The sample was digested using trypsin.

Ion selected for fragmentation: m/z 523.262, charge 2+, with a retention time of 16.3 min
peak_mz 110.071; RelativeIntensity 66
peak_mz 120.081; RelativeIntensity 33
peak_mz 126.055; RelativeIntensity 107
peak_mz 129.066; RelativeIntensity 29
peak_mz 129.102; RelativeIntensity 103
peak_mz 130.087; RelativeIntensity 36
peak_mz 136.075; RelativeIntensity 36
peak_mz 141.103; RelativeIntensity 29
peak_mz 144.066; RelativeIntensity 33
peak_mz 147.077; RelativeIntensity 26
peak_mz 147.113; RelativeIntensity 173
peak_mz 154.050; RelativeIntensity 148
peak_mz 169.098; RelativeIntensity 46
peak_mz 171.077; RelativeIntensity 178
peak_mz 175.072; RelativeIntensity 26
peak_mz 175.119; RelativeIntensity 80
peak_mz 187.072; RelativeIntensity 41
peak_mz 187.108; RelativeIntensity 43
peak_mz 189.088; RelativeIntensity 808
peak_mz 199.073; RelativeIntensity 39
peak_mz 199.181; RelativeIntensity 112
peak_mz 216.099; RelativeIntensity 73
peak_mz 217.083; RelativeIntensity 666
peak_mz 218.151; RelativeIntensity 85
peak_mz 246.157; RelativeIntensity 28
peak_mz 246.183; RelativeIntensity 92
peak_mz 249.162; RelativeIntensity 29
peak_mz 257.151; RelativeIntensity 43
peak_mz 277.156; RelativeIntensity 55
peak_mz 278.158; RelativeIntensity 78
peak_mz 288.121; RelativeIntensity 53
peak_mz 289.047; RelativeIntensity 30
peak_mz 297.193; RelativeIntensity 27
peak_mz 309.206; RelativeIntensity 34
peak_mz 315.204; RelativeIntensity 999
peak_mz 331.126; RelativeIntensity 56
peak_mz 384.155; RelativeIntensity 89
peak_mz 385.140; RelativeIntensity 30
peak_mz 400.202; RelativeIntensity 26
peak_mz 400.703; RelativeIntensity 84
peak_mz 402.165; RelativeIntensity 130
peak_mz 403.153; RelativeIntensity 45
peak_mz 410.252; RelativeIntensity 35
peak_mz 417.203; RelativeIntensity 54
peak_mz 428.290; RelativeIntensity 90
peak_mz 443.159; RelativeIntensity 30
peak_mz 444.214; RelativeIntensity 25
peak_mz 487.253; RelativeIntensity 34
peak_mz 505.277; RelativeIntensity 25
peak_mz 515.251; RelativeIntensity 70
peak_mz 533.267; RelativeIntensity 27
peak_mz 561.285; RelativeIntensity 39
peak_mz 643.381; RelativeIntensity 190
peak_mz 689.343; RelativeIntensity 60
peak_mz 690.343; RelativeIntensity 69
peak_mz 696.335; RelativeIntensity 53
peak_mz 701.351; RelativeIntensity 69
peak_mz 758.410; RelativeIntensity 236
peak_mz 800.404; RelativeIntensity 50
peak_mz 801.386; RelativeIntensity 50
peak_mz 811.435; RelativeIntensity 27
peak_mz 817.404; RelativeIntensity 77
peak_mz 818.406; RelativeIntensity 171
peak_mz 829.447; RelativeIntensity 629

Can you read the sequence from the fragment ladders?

A precursor at m/z 523.262 with charge 2+ means a neutral mass of 1044.509 Da.

From a start of water plus a proton (19.018), the y ions read from the C-terminal end:
y1 147.113: +128.095 = K
y2 218.151: +71.038 = A
y3 315.204: +97.053 = P
y4 428.290: +113.086 = L/I
y6 643.381: +215.091 = possibly N + T, or Q + S (order not shown)
y7 758.410: +115.029 = D
y8 829.447: +71.037 = A
What remains between the final y ion and the whole peptide (MH+)? 216.07 = possibly D + T, or E + S (order not shown)

Take a proton (1.007) as the start and read the b series from the N-terminus:
b2 217.083: +216.076 = possibly C + L/I, or D + T, or E + S (order not shown)
b3 288.121: +71.038 = A
b4 403.153: +115.032 = D

So far the sequence reads <216.076>AD<215.091>LPAK, with masses in place of the unread parts. Read L as L or I.

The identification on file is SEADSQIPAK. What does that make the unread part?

Gap 216.076 -> SE (216.075)
Gap 215.091 -> SQ (215.091)
Calculated mass 1044.509 Da; observed 1044.509 Da.

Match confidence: secure
Peak identities: 129.10 [y_1-H2O], 130.09 [y_1-NH3], 141.10 [int PA-CO], 147.11 [y_1], 169.10 [int PA], 187.07 [int AD], 189.09 [a_2], 199.07 [b_2-H2O], 216.10 [int SQ], 217.08 [b_2], 218.15 [y_2], 288.12 [b_3], 297.19 [y_3-H2O], 315.20 [y_3], 331.13 [int DSQ], 385.14 [b_4-H2O], 402.17 [int ADSQ], 403.15 [b_4], 428.29 [y_4], 444.21 [int DSQI], 643.38 [y_6], 758.41 [y_7], 811.44 [y_8-H2O], 829.45 [y_8]